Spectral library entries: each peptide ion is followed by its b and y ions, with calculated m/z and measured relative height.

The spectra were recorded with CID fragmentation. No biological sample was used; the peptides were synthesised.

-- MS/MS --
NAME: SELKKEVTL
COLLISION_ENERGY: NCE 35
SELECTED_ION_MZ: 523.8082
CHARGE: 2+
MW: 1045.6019
#	M/Z	rel_int	Annotation
1	217.082	29.6	b2
2	233.150	20.2	y2
3	293.682	0.2	b5++
4	295.181	0.8	y5++
5	330.166	6.6	b3
6	332.218	1.3	y3
7	358.203	0.9	b6++
8	359.229	3.5	y6++
9	407.737	5.0	b7++
10	415.771	100.0	y7++
11	458.261	32.7	b4
12	461.261	2.5	y4
13	480.292	4.2	y8++
14	586.356	17.6	b5
15	589.356	20.8	y5
16	715.398	5.7	b6
17	717.451	24.7	y6
18	814.467	35.2	b7
19	830.535	22.8	y7
20	915.515	2.5	b8

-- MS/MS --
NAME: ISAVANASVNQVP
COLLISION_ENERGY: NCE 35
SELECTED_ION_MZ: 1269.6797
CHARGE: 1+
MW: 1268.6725
#	M/Z	rel_int	Annotation
1	442.266	0.1	b5
2	457.241	0.1	y4
3	556.309	0.2	y5
4	627.346	0.6	b7
5	643.341	0.4	y6
6	714.378	1.3	y7
7	813.446	3.2	b9
8	828.421	0.5	y8
9	899.458	0.9	y9
10	927.489	2.2	b10
11	998.527	0.6	y10
12	1055.548	13.6	b11
13	1069.564	0.4	y11
14	1154.616	100.0	b12
15	1156.596	1.2	y12

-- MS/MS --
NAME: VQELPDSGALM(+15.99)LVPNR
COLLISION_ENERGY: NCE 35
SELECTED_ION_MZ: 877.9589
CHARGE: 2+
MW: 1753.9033
#	M/Z	rel_int	Annotation
1	289.162	0.4	y2
2	357.177	9.8	b3
3	386.215	86.5	y3
4	465.266	0.1	y8++
5	470.261	15.2	b4
6	485.283	14.1	y4
7	537.292	0.2	y10++
8	567.314	0.4	b5
9	598.367	7.6	y5
10	643.332	7.2	y12++
11	682.341	2.0	b6
12	699.874	7.4	y13++
13	745.403	8.4	y6
14	764.395	2.1	y14++
15	769.373	2.7	b7
16	826.394	1.7	b8
17	828.425	1.9	y15++
18	858.487	6.5	y7
19	897.431	2.3	b9
20	929.524	2.4	y8
21	986.545	7.2	y9
22	1010.515	4.9	b10
23	1073.577	7.2	y10
24	1157.551	5.4	b11
25	1188.604	2.3	y11
26	1270.635	12.3	b12
27	1285.657	88.8	y12
28	1369.703	100.0	b13
29	1398.741	6.4	y13
30	1466.756	0.6	b14
31	1527.784	6.7	y14
32	1580.799	1.3	b15
33	1655.842	0.1	y15

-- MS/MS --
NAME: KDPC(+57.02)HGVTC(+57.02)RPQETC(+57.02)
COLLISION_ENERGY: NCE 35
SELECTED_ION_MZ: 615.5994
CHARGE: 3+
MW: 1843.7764
#	M/Z	rel_int	Annotation
1	179.048	7.1	y1
2	244.129	7.7	b2
3	251.110	0.2	b4++
4	280.096	12.0	y2
5	319.639	3.1	b5++
6	341.182	0.4	b3
7	348.150	6.5	b6++
8	397.684	20.2	b7++
9	409.139	1.3	y3
10	448.208	5.1	b8++
11	475.695	0.6	y7++
12	501.213	3.6	b4
13	528.224	4.1	b9++
14	537.197	0.8	y4
15	604.263	13.5	y10++
16	606.274	14.3	b10++
17	634.250	11.3	y5
18	638.271	6.9	b5
19	654.800	1.7	b11++
20	672.793	7.9	y11++
21	695.293	2.4	b6
22	718.830	20.0	b12++
23	752.808	3.3	y12++
24	783.351	63.6	b13++
25	790.351	4.0	y6
26	794.361	7.0	b7
27	801.335	100.0	y13++
28	833.875	99.0	b14++
29	858.848	49.9	y14++
30	895.409	0.6	b8
31	950.382	6.4	y7
32	1051.430	15.7	y8
33	1055.440	0.4	b9
34	1150.498	1.5	y9
35	1207.519	3.9	y10
36	1211.541	0.3	b10
37	1308.594	0.1	b11
38	1344.578	0.7	y11
39	1504.609	0.1	y12

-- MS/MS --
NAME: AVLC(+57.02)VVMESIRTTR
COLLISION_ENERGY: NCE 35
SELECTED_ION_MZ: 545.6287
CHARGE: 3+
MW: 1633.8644
#	M/Z	rel_int	Annotation
1	171.113	5.6	b2
2	175.119	2.0	y1
3	189.111	0.3	y3++
4	267.161	1.3	y4++
5	276.167	0.7	y2
6	284.197	6.9	b3
7	323.703	2.2	y5++
8	367.219	5.7	y6++
9	377.214	1.8	y3
10	431.741	10.0	y7++
11	444.228	7.5	b4
12	497.261	13.3	y8++
13	533.315	3.4	y4
14	596.329	34.2	y10++
15	642.364	3.8	b6
16	646.399	1.2	y5
17	676.345	67.6	y11++
18	680.360	1.8	b12++
19	732.887	100.0	y12++
20	733.432	47.8	y6
21	773.405	1.4	b7
22	782.421	1.6	y13++
23	862.474	1.9	y7
24	902.447	1.5	b8
25	989.479	0.4	b9
26	993.515	0.8	y8
27	1102.563	0.1	b10
28	1191.651	0.1	y10

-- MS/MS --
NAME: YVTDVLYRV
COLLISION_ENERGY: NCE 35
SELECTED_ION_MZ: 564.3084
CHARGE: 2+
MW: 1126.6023
#	M/Z	rel_int	Annotation
1	263.139	32.3	b2
2	274.187	9.6	y2
3	325.205	0.2	y5++
4	364.187	8.4	b3
5	433.243	5.4	y7++
6	437.251	32.6	y3
7	479.214	10.5	b4
8	505.769	100.0	b8++
9	550.335	45.9	y4
10	578.282	14.6	b5
11	649.403	12.1	y5
12	691.366	16.9	b6
13	764.430	14.4	y6
14	854.429	5.6	b7
15	865.478	97.3	y7
16	964.546	1.4	y8
17	1010.531	6.6	b8

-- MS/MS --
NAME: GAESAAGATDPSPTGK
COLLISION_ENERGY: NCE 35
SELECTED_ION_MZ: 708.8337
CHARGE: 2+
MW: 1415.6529
#	M/Z	rel_int	Annotation
1	204.134	0.8	y2
2	258.108	2.0	b3
3	305.182	1.2	y3
4	345.140	2.7	b4
5	401.701	0.1	y8++
6	402.235	18.6	y4
7	416.178	13.0	b5
8	437.219	0.3	y9++
9	487.215	25.8	b6
10	489.267	3.0	y5
11	501.249	0.5	y11++
12	536.767	0.3	y12++
13	544.236	10.2	b7
14	580.283	5.7	y13++
15	586.320	88.0	y6
16	615.273	25.1	b8
17	644.804	7.8	y14++
18	680.323	5.3	y15++
19	701.346	20.3	y7
20	716.321	6.0	b9
21	802.394	58.7	y8
22	831.348	35.5	b10
23	873.431	28.5	y9
24	928.401	0.7	b11
25	930.453	100.0	y10
26	1001.490	63.1	y11
27	1015.433	16.6	b12
28	1072.527	8.3	y12
29	1112.485	0.5	b13
30	1159.559	5.7	y13
31	1213.533	5.5	b14
32	1270.555	2.4	b15
33	1288.602	0.3	y14

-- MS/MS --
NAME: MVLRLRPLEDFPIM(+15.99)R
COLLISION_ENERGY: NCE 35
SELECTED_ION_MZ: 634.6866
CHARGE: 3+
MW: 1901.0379
#	M/Z	rel_int	Annotation
1	218.123	0.1	y3++
2	231.116	0.3	b2
3	250.654	0.1	b4++
4	266.649	0.2	y4++
5	307.196	0.1	b5++
6	322.154	0.1	y2
7	340.183	0.1	y5++
8	344.200	0.1	b3
9	385.247	1.2	b6++
10	397.697	0.1	y6++
11	435.238	0.1	y3
12	462.218	0.1	y7++
13	490.315	0.3	b8++
14	500.301	0.5	b4
15	518.760	0.2	y8++
16	532.291	0.8	y4
17	554.837	1.5	b9++
18	567.287	0.4	y9++
19	612.350	16.0	b10++
20	613.385	100.0	b5
21	645.337	0.1	y10++
22	679.360	4.5	y5
23	685.884	1.9	b11++
24	701.879	0.5	y11++
25	734.411	0.2	b12++
26	769.487	0.4	b6
27	779.930	0.1	y12++
28	790.953	2.3	b13++
29	794.387	0.6	y6
30	836.472	0.2	y13++
31	864.470	1.8	b14++
32	923.429	0.2	y7
33	979.623	0.1	b8
34	1036.513	0.1	y8
35	1108.666	0.1	b9
36	1133.566	0.2	y9
37	1223.693	0.1	b10

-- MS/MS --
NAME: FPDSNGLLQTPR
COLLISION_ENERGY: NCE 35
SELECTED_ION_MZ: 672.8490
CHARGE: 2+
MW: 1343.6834
#	M/Z	rel_int	Annotation
1	245.128	6.1	b2
2	272.172	15.1	y2
3	360.155	10.7	b3
4	364.227	0.2	y6++
5	373.219	32.3	y3
6	447.187	7.0	b4
7	449.759	0.5	y8++
8	493.275	3.7	y9++
9	501.278	38.5	y4
10	550.788	0.5	y10++
11	561.230	9.8	b5
12	599.315	100.0	y11++
13	614.362	61.9	y5
14	618.252	4.1	b6
15	727.446	14.0	y6
16	731.336	5.4	b7
17	784.468	43.3	y7
18	844.420	6.6	b8
19	898.510	23.3	y8
20	972.479	10.2	b9
21	985.543	31.8	y9
22	1073.526	5.1	b10
23	1100.569	35.1	y10
24	1170.579	0.5	b11
25	1197.622	6.9	y11

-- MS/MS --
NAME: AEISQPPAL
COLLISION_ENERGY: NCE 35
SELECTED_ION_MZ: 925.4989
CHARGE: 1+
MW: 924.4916
#	M/Z	rel_int	Annotation
1	300.192	4.7	y3
2	314.171	0.2	b3
3	397.245	100.0	y4
4	401.203	0.1	b4
5	525.303	2.3	y5
6	529.262	2.3	b5
7	612.335	2.3	y6
8	626.314	3.6	b6
9	723.367	0.5	b7
10	725.419	2.4	y7
11	794.404	11.3	b8
12	854.462	0.1	y8

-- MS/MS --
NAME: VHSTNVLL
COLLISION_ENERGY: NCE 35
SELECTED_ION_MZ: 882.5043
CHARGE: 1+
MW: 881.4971
#	M/Z	rel_int	Annotation
1	324.167	2.5	b3
2	344.254	0.1	y3
3	425.214	1.7	b4
4	458.297	0.3	y4
5	539.257	12.8	b5
6	559.345	1.4	y5
7	638.326	82.5	b6
8	646.377	3.2	y6
9	751.410	100.0	b7
10	783.436	3.3	y7